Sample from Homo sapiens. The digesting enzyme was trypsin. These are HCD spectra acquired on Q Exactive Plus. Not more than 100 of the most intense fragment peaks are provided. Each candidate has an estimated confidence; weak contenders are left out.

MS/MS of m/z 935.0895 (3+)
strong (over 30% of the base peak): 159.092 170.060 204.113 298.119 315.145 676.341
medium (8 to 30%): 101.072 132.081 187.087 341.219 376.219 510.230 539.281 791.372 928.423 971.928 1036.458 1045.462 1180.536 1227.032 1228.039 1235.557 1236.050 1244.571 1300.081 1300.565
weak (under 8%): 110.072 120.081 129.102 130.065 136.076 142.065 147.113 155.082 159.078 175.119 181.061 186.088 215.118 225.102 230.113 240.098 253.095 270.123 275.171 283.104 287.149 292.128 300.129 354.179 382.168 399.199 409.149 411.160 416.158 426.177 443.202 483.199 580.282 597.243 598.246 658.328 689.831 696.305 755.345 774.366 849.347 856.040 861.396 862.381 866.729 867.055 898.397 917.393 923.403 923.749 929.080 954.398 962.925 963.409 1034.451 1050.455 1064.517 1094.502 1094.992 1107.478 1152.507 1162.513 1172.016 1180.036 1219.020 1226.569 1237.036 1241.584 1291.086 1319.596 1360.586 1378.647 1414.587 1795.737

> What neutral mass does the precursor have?
2802.247 Da. Working: subtract the proton mass 1.00728 from the m/z, then multiply by 3.

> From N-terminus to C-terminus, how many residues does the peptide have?
The peptide has 23 residues.

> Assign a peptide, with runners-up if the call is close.
WQEGNVFSC(cam)SVMHEALHN(deam)HYTQK
Confidence in the match: very likely, 90%

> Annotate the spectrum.
| m/z | ion |
|---|---|
| 159.09 | imm W |
| 298.12 | b2-NH3 |
| 315.15 | b2 |
| 676.34 | y5 |
| 1236.05 | y21-H2O 2+ |
| 1180.54 | y20 2+ |
| 1045.46 | y17 2+ |
| 791.37 | y6 |
| 928.42 | y7 |
| 376.22 | y3 |
| 539.28 | y4 |
| 1300.57 | y22-NH3 2+ |
| 1036.46 | y17-H2O 2+ |
| 971.93 | y16 2+ |
| 1300.08 | y22-H2O 2+ |
| 101.07 | imm Q |
| 1378.65 | y11 |
| 110.07 | imm H |
| 1094.99 | y18 2+ |
| 1172.02 | y20-NH3 2+ |
| 1241.58 | y10 |
| 962.93 | y16-H2O 2+ |
| 755.35 | y12 2+ |
| 696.31 | b6-H2O |
| 120.08 | imm F |
| 136.08 | imm Y |
| 287.15 | a2 |
| 147.11 | y1 |
| 275.17 | y2 |
| 689.83 | y11 2+ |
| 129.10 | y1-H2O |
| 426.18 | b3-H2O |
| 963.41 | y16-NH3 2+ |
| 230.11 | internal TQ |
| 416.16 | internal N(deam)HY |
| 658.33 | y5-H2O |
| 929.08 | precursor-H2O 3+ |
| 861.40 | b7 |
| 483.20 | b4-H2O |
| 597.24 | b5-H2O |